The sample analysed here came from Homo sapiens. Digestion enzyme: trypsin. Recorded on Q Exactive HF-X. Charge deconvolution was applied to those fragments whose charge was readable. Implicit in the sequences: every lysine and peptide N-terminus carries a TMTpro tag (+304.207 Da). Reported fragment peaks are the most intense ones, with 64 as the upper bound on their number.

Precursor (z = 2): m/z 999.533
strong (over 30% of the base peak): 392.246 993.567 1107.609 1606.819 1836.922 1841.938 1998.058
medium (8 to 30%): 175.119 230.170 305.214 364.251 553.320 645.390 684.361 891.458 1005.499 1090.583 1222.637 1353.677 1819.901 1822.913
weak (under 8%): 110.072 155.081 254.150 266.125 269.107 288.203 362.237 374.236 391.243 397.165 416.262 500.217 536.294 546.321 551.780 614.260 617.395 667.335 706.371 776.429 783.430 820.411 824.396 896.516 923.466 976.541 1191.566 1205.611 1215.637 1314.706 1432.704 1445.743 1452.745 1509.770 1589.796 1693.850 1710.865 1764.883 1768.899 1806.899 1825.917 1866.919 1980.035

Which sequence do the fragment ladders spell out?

The precursor has m/z 999.533 and charge 2+, which gives a neutral mass of 1997.051 Da.

The y series goes from the C-terminus, and its starting value is water plus a proton (19.018):
y1 175.119: +156.101 = R
y2 288.203: +113.084 = L/I
y3 416.262: +128.059 = Q
y4 553.320: +137.058 = H
y5 684.361: +131.041 = M
y6 783.430: +99.069 = V
y7 896.516: +113.086 = L/I
y8 993.567: +97.051 = P
y9 1107.609: +114.042 = N
y10 1222.637: +115.028 = D
y11 1353.677: +131.040 = M
y12 1452.745: +99.068 = V
y13 1509.770: +57.025 = G
y14 1606.819: +97.049 = P
Whole peptide (MH+) minus the last y ion: 391.24 = S with the terminal +304.21

Reading from the N-terminal end, the b series starts at a proton (1.007):
b1 392.246: +391.239 = S with the terminal +304.21
b3 546.321: +154.075 = a gap that fits G + P (order open)
b4 645.390: +99.069 = V
b5 776.429: +131.039 = M
b6 891.458: +115.029 = D
b7 1005.499: +114.041 = N
b9 1215.637: +210.138 = a gap that fits L/I + P (order open)
b10 1314.706: +99.069 = V
b11 1445.743: +131.037 = M
b13 1710.865: +265.122 = a gap that fits H + Q (order open)
Subtract the last b ion from the whole peptide (MH+, less water): 269.18 = a gap that fits L/I + R (order open)

It matches SPGVMDNPLVMHQLR, which is 1997.051 Da by calculation. Caveat: nothing in these steps tells L from I.

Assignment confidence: firm, 99%
Marked peaks:
| m/z | ion |
|---|---|
| 1107.609 | y9 |
| 392.246 | b1 |
| 1606.819 | y14 |
| 1998.058 | precursor |
| 993.567 | y8 |
| 364.251 | a1 |
| 1353.677 | y11 |
| 684.361 | y5 |
| 891.458 | b6 |
| 1090.583 | y9-NH3 |
| 305.214 | cleaved tag |
| 175.119 | y1 |
| 553.320 | y4 |
| 645.390 | b4 |
| 1222.637 | y10 |
| 1005.499 | b7 |
| 783.430 | y6 |
| 110.072 | Imm-H |
| 617.395 | a4 |
| 536.294 | y4-NH3 |
| 546.321 | b3 |
| 1509.770 | y13 |
| 500.217 | internal PGVMD |
| 1589.796 | y14-NH3 |
| 1693.850 | b13-NH3 |
| 416.262 | y3 |
| 976.541 | y8-NH3 |
| 1314.706 | b10 |
| 254.150 | internal PGV |
| 614.260 | internal PGVMDN |
| 397.165 | internal MHQ |
| 667.335 | y5-NH3 |
| 266.125 | internal HQ |
| 1215.637 | b9 |
| 1452.745 | y12 |
| 776.429 | b5 |
| 155.081 | internal PG |
| 1205.611 | y10-NH3 |
| 1445.743 | b11 |
| 288.203 | y2 |
| 706.371 | internal PLVMHQ |
| 896.516 | y7 |
| 1710.865 | b13 |
| 269.107 | internal MH |